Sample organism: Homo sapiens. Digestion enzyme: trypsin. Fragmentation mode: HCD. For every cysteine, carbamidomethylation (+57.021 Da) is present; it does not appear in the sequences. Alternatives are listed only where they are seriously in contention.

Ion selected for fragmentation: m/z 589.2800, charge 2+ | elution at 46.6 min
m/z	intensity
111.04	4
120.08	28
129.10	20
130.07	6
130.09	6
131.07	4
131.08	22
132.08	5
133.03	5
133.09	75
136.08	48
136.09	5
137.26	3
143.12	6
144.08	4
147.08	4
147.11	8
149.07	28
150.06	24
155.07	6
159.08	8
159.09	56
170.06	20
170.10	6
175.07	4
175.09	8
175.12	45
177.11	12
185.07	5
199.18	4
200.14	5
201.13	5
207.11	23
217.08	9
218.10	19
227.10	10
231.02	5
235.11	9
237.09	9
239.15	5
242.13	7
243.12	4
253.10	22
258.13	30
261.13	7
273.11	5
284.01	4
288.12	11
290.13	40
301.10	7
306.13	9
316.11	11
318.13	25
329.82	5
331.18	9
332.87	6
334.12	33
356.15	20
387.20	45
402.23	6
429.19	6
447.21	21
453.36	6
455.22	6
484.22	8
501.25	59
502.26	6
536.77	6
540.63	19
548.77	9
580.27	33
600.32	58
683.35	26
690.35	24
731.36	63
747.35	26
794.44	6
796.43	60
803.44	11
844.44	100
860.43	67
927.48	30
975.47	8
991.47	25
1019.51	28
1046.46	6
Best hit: WM[+15.9949]LMVNPDR
Estimated confidence: 90%
Could also be: WMLM[+15.9949]VNPDR (prob. 10%)
Formula: C51H80N14O14S2
Error: +2.9 ppm
Explained intensity: 37%
Bond coverage: 7 of 8
Protein match: NUAK family SNF1-like kinase 1 (NUAK1, O60285)
Organism: Homo sapiens
Precursor neutral mass: 1176.545 Da
Marked peaks (top candidate):
- y1+, 175.12
- y3+, 387.20
- y4+, 501.25
- y5+, 600.32
- y6+, 731.36
- y7+, 844.44
- y8+, 991.47
- b2+, 334.12
- b3+, 447.21
- y4-NH3+, 484.22
- y8-CH4SO+, 927.48
- b2-H2O+, 316.11
- a2+, 306.13
- prec-H2O++, 580.27
- W immonium, 159.09